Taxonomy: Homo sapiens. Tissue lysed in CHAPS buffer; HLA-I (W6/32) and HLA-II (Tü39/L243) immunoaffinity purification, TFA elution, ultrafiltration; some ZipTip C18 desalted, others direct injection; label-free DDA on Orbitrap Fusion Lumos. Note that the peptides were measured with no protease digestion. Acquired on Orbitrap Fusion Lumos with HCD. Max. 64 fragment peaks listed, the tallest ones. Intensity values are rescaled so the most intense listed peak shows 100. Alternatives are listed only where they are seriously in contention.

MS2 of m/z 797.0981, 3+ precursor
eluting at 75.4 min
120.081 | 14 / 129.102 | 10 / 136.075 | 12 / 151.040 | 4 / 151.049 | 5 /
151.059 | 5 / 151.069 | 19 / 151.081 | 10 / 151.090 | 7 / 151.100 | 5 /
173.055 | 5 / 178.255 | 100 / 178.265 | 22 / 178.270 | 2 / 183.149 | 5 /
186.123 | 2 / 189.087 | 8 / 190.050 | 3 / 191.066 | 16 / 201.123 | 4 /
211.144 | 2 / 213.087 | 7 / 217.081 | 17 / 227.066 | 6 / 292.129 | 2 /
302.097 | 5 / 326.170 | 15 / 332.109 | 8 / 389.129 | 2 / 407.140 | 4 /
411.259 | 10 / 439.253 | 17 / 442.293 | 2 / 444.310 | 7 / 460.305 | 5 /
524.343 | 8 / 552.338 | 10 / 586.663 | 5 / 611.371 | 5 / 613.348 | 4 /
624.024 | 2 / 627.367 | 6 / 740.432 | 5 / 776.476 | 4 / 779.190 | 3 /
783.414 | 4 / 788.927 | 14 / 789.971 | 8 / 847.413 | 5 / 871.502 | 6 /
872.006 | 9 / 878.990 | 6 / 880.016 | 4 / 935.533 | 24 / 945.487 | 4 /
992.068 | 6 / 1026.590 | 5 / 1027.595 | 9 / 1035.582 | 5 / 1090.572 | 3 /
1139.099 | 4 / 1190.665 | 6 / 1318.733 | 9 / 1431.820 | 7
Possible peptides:
1. IPDLLPGRKYIVNVYQISEDG | 0.99
PTMs: none | Chemical formula: C109H173N27O33 | Error: +1.5 ppm | Matched intensity: 33% | Cleavages seen: 11 of 20 | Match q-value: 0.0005 | Protein's organism: Homo sapiens | Neutral mass: 2388.272 Da | Residues the ladder does not order: I1-P2, P6-N13, D20-G21
Ion assignments: immonium Y (136.075); y2-H2O (173.055); a2 (183.149); y2 (191.066); b2 (211.144); y3-H2O (302.097); b3 (326.170); int SED (332.109); y4-H2O (389.129); y4 (407.140); a4 (411.259); b4 (439.253); a5 (524.343); b5 (552.338); b13 2+ (740.432); b14 2+ (789.971); b15 2+ (871.502); b15 2+ 13C (872.006); b16 2+ (935.533); b17 2+ (992.068); b18-H2O 2+ (1026.590); b18 2+ (1035.582)